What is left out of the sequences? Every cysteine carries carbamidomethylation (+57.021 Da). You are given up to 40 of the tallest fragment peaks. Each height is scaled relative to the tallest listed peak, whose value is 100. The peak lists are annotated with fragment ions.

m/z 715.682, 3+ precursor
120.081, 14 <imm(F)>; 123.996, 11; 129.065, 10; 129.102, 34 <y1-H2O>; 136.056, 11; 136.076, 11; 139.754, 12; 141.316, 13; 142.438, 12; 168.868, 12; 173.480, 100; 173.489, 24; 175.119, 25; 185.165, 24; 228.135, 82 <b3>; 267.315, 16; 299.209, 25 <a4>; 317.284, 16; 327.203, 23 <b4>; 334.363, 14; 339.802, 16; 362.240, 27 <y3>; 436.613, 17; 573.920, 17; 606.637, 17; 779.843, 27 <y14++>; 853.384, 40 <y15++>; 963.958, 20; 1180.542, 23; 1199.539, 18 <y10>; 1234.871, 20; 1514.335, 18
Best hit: GGLVLFSANSNSSCM(ox)ELSKK
Probability: 90%
Modifications: oxidation on M15; Elemental formula: C89H149N25O32S2; Explained intensity: 39%; Backbone bonds with an ion: 6 of 19; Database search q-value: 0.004; Source protein: Phosphoribosyl pyrophosphate synthase-associated protein 2 (PRPSAP2, O60256); Neutral mass: 2144.024 Da; Order not shown by the fragments: G1-L3, S7-S10, N11-L17, S18-K20

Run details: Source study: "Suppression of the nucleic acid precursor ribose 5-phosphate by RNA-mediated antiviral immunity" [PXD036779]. The specimen is from Homo sapiens. Enzyme: trypsin. Spectra were acquired on Orbitrap Fusion.